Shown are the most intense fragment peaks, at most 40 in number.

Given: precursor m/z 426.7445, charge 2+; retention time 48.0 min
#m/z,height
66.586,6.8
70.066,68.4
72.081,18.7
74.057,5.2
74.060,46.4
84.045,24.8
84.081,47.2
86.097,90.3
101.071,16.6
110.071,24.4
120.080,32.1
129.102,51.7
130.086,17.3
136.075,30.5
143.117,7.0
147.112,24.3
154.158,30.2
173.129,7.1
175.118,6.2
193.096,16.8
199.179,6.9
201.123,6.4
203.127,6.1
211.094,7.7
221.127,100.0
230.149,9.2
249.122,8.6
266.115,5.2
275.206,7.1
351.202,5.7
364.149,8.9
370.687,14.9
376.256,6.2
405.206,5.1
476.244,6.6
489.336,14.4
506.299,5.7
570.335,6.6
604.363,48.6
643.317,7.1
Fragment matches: 147.112 = y1, 275.206 = y2, 376.256 = y3, 489.336 = y4, 604.363 = y5, 249.122 = b2, 364.149 = b3, 129.102 = y1-H2O, 130.086 = y1-NH3, 74.060 = a1, 221.127 = a2, 230.149 = internal-TK, 84.081 = Imm-K-NH3, 86.097 = Imm-L/I, 120.080 = Imm-F
Sequence: TFDLTKK 99%
Chemical formula: C39H65N9O12
Monoisotopic mass: 851.4753 Da
Mass error: -1.0 ppm
Intensity explained: 60%
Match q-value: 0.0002
Protein: Mannosyl-oligosaccharide glucosidase (CWH41, P53008)
Organism: Saccharomyces cerevisiae

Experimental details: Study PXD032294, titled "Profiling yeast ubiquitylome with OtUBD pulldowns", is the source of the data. Biological source: Saccharomyces cerevisiae. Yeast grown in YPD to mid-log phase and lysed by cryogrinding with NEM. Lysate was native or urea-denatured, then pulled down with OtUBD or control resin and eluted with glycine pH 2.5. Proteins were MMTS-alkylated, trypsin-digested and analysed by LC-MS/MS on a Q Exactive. Protease for the digest: trypsin. Spectra from Q Exactive.